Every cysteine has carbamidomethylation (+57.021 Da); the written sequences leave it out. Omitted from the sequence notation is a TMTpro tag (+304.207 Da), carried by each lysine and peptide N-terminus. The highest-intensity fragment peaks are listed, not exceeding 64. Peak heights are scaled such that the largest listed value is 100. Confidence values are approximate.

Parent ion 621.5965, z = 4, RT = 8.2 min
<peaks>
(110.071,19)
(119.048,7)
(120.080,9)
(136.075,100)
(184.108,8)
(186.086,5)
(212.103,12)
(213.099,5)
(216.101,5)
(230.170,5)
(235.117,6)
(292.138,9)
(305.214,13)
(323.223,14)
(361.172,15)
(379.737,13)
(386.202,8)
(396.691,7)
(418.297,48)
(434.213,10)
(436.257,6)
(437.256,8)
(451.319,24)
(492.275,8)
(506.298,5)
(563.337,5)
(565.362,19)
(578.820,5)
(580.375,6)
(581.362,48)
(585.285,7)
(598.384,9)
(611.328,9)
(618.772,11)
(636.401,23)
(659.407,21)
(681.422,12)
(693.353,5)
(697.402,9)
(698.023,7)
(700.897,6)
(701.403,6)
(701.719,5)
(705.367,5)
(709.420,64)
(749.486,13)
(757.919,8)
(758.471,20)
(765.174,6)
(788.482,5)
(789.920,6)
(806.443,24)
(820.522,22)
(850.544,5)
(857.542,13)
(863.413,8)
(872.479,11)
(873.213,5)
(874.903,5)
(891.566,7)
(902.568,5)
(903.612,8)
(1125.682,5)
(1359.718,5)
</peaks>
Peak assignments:
451.32	y(1) +K
565.36	y(2) +N
636.40	y(3) +A
749.49	y(4) +L
820.52	y(5) +A
891.57	y(6) +A
1125.68	y(8) +PH
563.34	y(8)(2+)
700.90	y(11)(2+) +FAG
757.92	y(12)(2+) +N
806.44	y(13)(2+) +P
418.30	b(1) +L
581.36	b(2) +Y
709.42	b(3) +Q
872.48	b(4) +Y
506.30	y(7)-NH3(2+)
681.42	a(3)
184.11	int(PN-CO)
186.09	int(AN)
212.10	int(PN)
235.12	int(PH)
292.14	int(GPH)
110.07	imm. H
120.08	imm. F
136.08	imm. Y
305.21	tag ion
701.40	y(11)(2+) isotope
Best match: LYQYPNFAGPHAALANK
Confidence: secure
PTMs: only the fixed ones | Formula: C104[13C]14H177N25[15N]4O29 | Calculated monoisotopic mass: 2482.3618 Da | Precursor mass error: -2.0 ppm | Intensity explained: 64% | Cleavages seen: 13 of 16 | Taxon: Homo sapiens | Measured neutral mass: 2482.357 Da | Residues whose order the peaks leave open: F7-G9, P10-H11

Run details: The sample analysed here came from Homo sapiens. Sample conditions: run type: fraction series; material: spinal cord tissue; extract: high-pH reversed-phase peptide fraction; fraction: 28. Peptides were generated by digestion with trypsin. Fragmentation was carried out by HCD, with Orbitrap Astral as the instrument.